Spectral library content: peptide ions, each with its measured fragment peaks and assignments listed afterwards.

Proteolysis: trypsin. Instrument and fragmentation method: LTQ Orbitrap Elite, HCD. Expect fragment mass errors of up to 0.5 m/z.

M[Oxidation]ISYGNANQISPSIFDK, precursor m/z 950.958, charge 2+
169.2 189
233.1 858 a2+
261.1 476 b2+
262.1 263 y2+
330.1 139 b3-H2O+
348.2 253 b3+
365.2 229
377.2 135
409.2 339 y3+
422.0 146
560.1 172
572.3 151
583.3 140
586.6 178
593.1 180
609.4 147 y5+
621.3 139
627.1 174
629.5 249
633.4 166
637.5 175
639.6 135
640.3 173
645.0 163
646.0 178
647.3 253
648.4 210
654.2 154
658.9 138
661.9 166
663.3 141
681.6 170
682.5 204
686.9 165
688.1 147
689.0 166
690.1 167
701.7 149
705.6 136
706.4 701 y6+
707.4 152 y6+ isotope
715.0 223
718.1 135
746.8 174
749.7 170
753.3 144 b7+
761.4 152
773.8 155
793.4 999 y7+
794.4 344 y7+ isotope
797.6 139
805.6 175
806.7 157
831.4 137
906.5 241 y8+
942.2 167 precursor-H2O++
1148.7 179 y10+
1174.7 189
1176.8 169
1219.6 146 y11+
1390.8 367 y13+
1391.7 304 y13+ isotope
1553.8 210 y14+
1641.0 139 y15+
Reliability: 99%

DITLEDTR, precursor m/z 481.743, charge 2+
136.0 12
141.1 27
143.1 17
156.0 29
169.1 11
175.1 26 y1+
183.1 29
184.1 14
187.1 157
188.2 11
197.1 15
201.2 999 a2+
202.2 74
207.2 11
215.2 67
216.2 15
228.5 12
229.1 170 b2+
230.1 20
259.2 15
265.9 19
276.2 414 y2+
277.2 36
284.2 16
285.2 10
286.2 11
312.2 95 b3-H2O+
313.2 18
317.2 14
330.2 72 b3+
358.5 16
367.8 20
391.2 66 y3+
397.3 21
406.8 10
415.3 21
425.2 24 b4-H2O+
430.4 11
459.2 17
463.5 16
464.3 14
472.9 60 precursor-H2O++
502.2 18
503.4 14
520.3 325 y4+
521.3 52 y4+ isotope
530.3 11
616.3 14
633.4 224 y5+
634.4 62 y5+ isotope
690.4 22
716.5 20 y6-H2O+
717.4 18
734.4 809 y6+
735.5 266 y6+ isotope
744.4 10
857.5 10
Reliability: 99%

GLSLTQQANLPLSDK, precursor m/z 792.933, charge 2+
143.1 121 a2+
147.0 63 y1+
171.1 146 b2+
173.1 87
201.2 74
213.2 73
230.2 62 a3+
240.1 182 b3-H2O+
258.1 223 b3+
262.1 71 y2+
284.3 58
298.2 88
299.2 67
307.2 85
308.3 60
325.3 77
341.1 102
343.2 61 a4+
349.2 250 y3+
353.2 124 b4-H2O+
358.2 71
409.4 77
410.4 71
413.2 101
427.3 72
431.2 61
445.3 58 y4-NH3+
454.2 74 b5-H2O+
462.2 74 y4+
472.3 94 b5+
481.3 56
526.3 57
538.3 65
541.5 83
542.4 81
548.4 85 y10-H2O++
559.3 999 y5+
560.3 218 y5+ isotope
570.1 56
581.3 57
582.5 66 b6-H2O+
599.3 87
608.2 57
615.9 56
656.3 79
657.3 67
672.5 221 y6+
690.7 80
711.4 57 b7-NH3+
765.5 70
786.5 177 y7+
787.5 67 y7+ isotope
857.5 349 y8+
858.5 82 y8+ isotope
964.3 57
968.6 156 y9-NH3+
969.4 60 y9-NH3+ isotope
985.6 263 y9+
986.6 120 y9+ isotope
1096.6 173 y10-NH3+
1113.6 176 y10+
1114.7 87 y10+ isotope
1214.8 401 y11+
1215.7 156 y11+ isotope
Reliability: 99%